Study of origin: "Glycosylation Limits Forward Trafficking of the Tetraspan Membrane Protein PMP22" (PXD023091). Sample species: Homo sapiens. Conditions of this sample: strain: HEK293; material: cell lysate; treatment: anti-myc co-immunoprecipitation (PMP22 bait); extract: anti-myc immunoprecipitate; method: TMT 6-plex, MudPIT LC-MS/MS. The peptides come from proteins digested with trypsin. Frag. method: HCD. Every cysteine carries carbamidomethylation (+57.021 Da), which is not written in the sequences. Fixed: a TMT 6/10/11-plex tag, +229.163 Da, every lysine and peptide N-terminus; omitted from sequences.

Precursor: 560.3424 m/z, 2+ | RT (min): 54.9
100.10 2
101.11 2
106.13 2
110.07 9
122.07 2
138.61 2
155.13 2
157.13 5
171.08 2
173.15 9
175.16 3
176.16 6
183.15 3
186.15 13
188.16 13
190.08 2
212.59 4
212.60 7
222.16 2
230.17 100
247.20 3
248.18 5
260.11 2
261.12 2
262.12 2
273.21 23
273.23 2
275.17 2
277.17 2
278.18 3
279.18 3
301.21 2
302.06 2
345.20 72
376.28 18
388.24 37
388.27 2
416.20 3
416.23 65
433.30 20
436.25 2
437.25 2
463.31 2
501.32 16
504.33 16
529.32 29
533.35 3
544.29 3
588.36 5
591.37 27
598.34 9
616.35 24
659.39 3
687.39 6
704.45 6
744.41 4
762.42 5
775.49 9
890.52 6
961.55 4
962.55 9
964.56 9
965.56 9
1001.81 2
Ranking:
1) DAISAGK [99%]
Modifications: only the fixed ones
Mass error: +0.1 ppm
Matched intensity: 69%
Cleavages seen: 6 of 6
Source protein: Calcium homeostasis endoplasmic reticulum protein (CHERP, Q8IWX8)
Location: 171-177
Taxon: Homo sapiens
Measured neutral mass: 1118.670 Da
Residues the ladder does not order: none
Fragment annotation: 230.17 is whole tag, 345.20 is b1, 376.28 is y1, 388.24 is a2, 416.23 is b2, 433.30 is y2, 501.32 is a3, 504.33 is y3, 529.32 is b3, 588.36 is a4, 591.37 is y4, 598.34 is b4-18, 616.35 is b4, 659.39 is a5, 687.39 is b5, 704.45 is y5, 744.41 is b6, 775.49 is y6